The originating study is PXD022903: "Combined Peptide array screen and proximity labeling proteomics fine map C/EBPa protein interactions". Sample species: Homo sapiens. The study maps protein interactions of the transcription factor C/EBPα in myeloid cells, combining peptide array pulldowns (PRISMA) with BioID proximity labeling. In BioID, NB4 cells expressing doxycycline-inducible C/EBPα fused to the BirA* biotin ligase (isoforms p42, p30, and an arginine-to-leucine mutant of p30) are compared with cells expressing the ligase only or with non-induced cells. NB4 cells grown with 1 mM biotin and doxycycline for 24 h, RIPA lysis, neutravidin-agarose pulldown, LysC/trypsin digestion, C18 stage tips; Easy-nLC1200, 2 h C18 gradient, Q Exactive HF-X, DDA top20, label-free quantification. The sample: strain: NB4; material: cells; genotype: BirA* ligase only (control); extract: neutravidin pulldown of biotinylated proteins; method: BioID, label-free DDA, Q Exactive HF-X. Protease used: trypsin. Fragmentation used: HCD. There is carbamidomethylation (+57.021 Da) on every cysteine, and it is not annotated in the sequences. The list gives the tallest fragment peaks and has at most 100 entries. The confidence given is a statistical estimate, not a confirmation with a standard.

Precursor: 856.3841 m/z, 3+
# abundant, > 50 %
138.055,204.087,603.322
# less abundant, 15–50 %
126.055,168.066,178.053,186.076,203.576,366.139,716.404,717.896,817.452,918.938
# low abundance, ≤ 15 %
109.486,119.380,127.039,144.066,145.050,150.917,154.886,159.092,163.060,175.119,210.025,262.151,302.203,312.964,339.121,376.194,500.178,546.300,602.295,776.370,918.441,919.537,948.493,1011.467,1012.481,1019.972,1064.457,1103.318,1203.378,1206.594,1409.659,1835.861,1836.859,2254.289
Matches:
  WTNDLGSN(+730.26)MTIGAVNSR via the M+1 peak (very likely)
PTMs: an N-glycan of composition HexNAc2Hex2 on N8 | Molecular formula: C104H168N26O47S | Backbone bonds with an ion: 9 of 16 | Source protein: Avidin (AVD, P02701) | Precursor neutral mass: 2566.130 Da (M+1 peak)
Annotated peaks: y1 175.119, y2 262.151, y3 376.194, y5 546.300, y6 603.322, y7 716.404, y8 817.452, y9 948.493, y12 1206.594, b4-NH3 500.178, HexNAc fragment oxonium 138.055, HexNAc fragment oxonium 144.066, HexNAc-2H2O oxonium 168.066, HexNAc-H2O oxonium 186.076, HexNAc oxonium 204.087, HexHexNAc oxonium 366.139, Y0^2 918.441, Y1^2 1019.972, Y0 1835.861, imm. W 159.092, Y0^2 isotope 918.938, Y0 isotope 1836.859